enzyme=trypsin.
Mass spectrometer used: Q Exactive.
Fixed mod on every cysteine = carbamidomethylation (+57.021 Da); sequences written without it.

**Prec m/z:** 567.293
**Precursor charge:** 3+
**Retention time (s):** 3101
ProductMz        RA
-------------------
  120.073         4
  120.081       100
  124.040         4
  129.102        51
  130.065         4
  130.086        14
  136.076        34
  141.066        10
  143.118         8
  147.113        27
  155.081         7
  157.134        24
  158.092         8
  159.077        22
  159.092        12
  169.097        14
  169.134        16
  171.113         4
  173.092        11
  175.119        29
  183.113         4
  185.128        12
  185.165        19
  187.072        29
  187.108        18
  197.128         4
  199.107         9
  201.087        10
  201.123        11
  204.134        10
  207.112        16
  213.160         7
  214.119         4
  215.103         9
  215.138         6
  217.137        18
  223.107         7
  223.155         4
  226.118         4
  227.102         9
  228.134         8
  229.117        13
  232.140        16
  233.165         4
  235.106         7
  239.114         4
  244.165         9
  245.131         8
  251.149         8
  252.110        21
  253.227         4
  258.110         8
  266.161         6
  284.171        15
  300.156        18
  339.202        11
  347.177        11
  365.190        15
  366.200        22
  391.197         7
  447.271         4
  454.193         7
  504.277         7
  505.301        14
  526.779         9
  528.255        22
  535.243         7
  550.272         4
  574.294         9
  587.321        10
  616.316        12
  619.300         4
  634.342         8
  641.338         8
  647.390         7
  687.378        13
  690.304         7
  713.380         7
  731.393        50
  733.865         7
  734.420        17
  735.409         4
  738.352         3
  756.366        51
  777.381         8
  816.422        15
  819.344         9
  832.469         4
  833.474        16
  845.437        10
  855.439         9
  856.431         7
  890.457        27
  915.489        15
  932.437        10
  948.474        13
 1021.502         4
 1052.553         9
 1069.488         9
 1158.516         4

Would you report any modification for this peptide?
Negative.

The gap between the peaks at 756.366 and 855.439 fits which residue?
Gap: 99.073 | Match: valine (V) | Residue mass: 99.068

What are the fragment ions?
129.102 → y1-H2O
130.086 → y1-NH3
136.076 → imm. Y
147.113 → y1
252.110 → b2
347.177 → b3-H2O
365.190 → b3
366.200 → y7²⁺
391.197 → int(NLY)
505.301 → y5
528.255 → b4
634.342 → y6
641.338 → b5
713.380 → y7-H2O
731.393 → y7
738.352 → b6-H2O
756.366 → b6
777.381 → b14²⁺
845.437 → y8
855.439 → b7

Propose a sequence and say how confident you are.
1. HNLYLDVNPETGSIK, probability 0.99

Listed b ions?
b2, b3, b4, b5, b6, b7 and b14.

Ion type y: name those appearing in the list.
y1, y5, y6, y7 and y8.

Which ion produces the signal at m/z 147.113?
The peak at m/z 147.113 is y1: the last residue (K), charge 1+.